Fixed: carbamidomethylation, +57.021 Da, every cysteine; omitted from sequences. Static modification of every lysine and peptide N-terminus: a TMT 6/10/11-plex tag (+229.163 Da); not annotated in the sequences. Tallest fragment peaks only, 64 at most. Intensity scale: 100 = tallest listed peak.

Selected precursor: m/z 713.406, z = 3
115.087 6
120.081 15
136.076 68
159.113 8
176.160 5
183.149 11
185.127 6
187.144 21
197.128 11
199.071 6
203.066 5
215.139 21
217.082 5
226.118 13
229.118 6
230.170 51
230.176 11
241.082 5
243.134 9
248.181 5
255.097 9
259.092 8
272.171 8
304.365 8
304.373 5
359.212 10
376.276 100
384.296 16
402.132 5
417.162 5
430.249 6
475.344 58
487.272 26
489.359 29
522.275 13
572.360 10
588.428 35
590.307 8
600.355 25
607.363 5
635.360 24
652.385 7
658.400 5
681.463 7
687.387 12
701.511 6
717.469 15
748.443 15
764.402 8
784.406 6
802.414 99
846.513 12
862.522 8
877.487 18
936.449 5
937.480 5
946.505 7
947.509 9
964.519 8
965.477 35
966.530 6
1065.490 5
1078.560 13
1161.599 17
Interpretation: EAGISDYLTIEELVK
Confidence: confident, 99%
Close rivals: none
Modified residues: only the fixed ones
Molecular formula: C91[13C]8H162N18[15N]2O31
Theoretical neutral mass: 2137.1924 Da
Explained intensity: 66%
Bond coverage: 13 of 14
Species: Homo sapiens
Stretches of unproven order: T9-I10
Matched peaks: 136.076 immonium Y, 187.144 internal LT-CO, 197.128 internal LT-H2O, 203.066 internal SD, 215.139 internal LT, 230.170 cleaved tag, 241.082 internal EE-H2O, 243.134 internal IE, 259.092 internal EE, 359.212 b1, 376.276 y1, 430.249 b2, 475.344 y2, 487.272 b3, 572.360 a4, 588.428 y3, 600.355 b4, 687.387 b5, 717.469 y4, 784.406 b6-H2O, 802.414 b6, 846.513 y5, 937.480 a7, 965.477 b7, 1078.560 b8, 1161.599 b9-H2O

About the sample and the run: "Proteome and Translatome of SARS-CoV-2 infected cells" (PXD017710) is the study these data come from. Biological source: Homo sapiens. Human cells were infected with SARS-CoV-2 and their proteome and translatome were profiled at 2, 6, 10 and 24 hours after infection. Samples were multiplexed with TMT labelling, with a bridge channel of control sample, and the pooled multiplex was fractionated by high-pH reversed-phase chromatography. Sample conditions: run type: fraction series; material: cells; fraction: 3. For digestion, trypsin was used. Instrument = Q Exactive HF; fragmentation = HCD.